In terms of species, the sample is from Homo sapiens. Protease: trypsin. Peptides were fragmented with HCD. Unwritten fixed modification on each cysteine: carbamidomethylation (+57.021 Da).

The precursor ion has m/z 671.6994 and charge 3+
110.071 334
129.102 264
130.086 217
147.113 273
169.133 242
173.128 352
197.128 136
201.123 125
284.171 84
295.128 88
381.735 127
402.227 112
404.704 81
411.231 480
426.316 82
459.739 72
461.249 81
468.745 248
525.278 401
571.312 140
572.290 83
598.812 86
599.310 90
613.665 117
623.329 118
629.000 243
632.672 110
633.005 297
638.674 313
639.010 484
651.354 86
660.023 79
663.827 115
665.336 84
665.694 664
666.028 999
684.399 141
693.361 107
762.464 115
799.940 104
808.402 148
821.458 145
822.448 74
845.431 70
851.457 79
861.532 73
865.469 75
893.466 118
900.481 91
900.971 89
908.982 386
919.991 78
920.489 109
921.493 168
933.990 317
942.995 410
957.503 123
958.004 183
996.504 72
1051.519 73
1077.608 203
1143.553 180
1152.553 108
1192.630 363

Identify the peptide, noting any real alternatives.
1. VPPRLQAVTDDHIRMHK | 0.99

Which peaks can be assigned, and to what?
ion	m/z
y1	147.113
y2	284.171
y4	571.312
y5	684.399
y6	821.458
y6^2	411.231
y7^2	468.745
y8	1051.519
y9	1152.553
y15^2	908.982
y16^2	957.503
y16^3	638.674
b2	197.128
b7	762.464
b7^2	381.735
b8	861.532
b10	1077.608
b11	1192.630
b14^2	799.940
b15^2	865.469
b16^2	933.990
y1-18	129.102
y1-17	130.086
y7-18^2	459.739
y14-18^2	851.457
a2	169.133
p-18^3	665.694
p-17^3	666.028
VT-28 internal	173.128
VT internal	201.123
H immonium	110.071
y16^3 isotope	639.010
y16^2 isotope	958.004